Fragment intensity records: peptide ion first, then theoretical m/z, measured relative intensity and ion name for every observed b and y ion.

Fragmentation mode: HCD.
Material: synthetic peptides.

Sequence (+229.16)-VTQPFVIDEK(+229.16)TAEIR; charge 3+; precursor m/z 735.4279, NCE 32
[175.119] 38 [y1]
[288.203] 100 [y2]
[329.239] 38 [b1]
[430.286] 17 [b2]
[473.798] 14 [y6²⁺]
[488.283] 3 [y4]
[538.319] 69 [y7²⁺]
[558.345] 55 [b3]
[589.330] 3 [y5]
[595.833] 3 [y8²⁺]
[652.375] 7 [y9²⁺]
[802.466] 10 [b5]
[823.969] 21 [y12²⁺]
[901.534] 7 [b6]
[938.523] 7 [y14²⁺]
[959.040] 17 [b13²⁺]
[1015.582] 7 [b14²⁺]
[1129.646] 7 [b8]

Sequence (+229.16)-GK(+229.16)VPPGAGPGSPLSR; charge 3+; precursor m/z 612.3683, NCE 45
[175.119] 96 [y1]
[262.151] 16 [y2]
[280.164] 7 [y5²⁺]
[287.192] 21 [b1]
[322.728] 100 [b2²⁺]
[357.201] 7 [y7²⁺]
[372.263] 89 [b3²⁺]
[375.235] 6 [y3]
[420.789] 10 [b4²⁺]
[472.288] 47 [y4]
[497.826] 35 [b6²⁺]
[498.267] 6 [y11²⁺]
[533.345] 28 [b7²⁺]
[546.793] 12 [y12²⁺]
[559.320] 18 [y5]
[561.855] 47 [b8²⁺]
[610.382] 3 [b9²⁺]
[616.341] 26 [y6]
[638.893] 14 [b10²⁺]
[644.450] 67 [b2]
[682.409] 5 [b11²⁺]
[713.394] 34 [y7]
[743.518] 33 [b3]
[770.416] 44 [y8]
[841.453] 24 [y9]
[898.474] 53 [y10]
[995.527] 73 [y11]
[1092.580] 81 [y12]
[1122.703] 5 [b8]
[1191.648] 7 [y13]

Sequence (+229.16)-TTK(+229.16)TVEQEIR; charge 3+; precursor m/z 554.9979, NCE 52
[175.119] 100 [y1]
[288.203] 79 [y2]
[331.218] 19 [b1]
[395.265] 16 [b3²⁺]
[417.246] 4 [y3]
[432.266] 9 [b2]
[445.789] 35 [b4²⁺]
[495.323] 14 [b5²⁺]
[545.304] 17 [y4]
[559.845] 16 [b6²⁺]
[623.874] 4 [b7²⁺]
[674.347] 5 [y5]
[773.415] 4 [y6]
[789.523] 1 [b3]
[874.463] 4 [y7]

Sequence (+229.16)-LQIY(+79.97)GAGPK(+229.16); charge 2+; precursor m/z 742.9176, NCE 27
[343.254] 100 [b1]
[376.276] 13 [y1]
[471.313] 72 [b2]
[473.328] 52 [y2]
[530.350] 50 [y3]
[584.397] 44 [b3]
[601.387] 11 [y4]
[658.409] 31 [y5]
[827.427] 16 [b4]
[884.448] 9 [b5]
[901.438] 31 [y6]
[955.485] 30 [b6]
[1012.507] 31 [b7]
[1014.522] 40 [y7]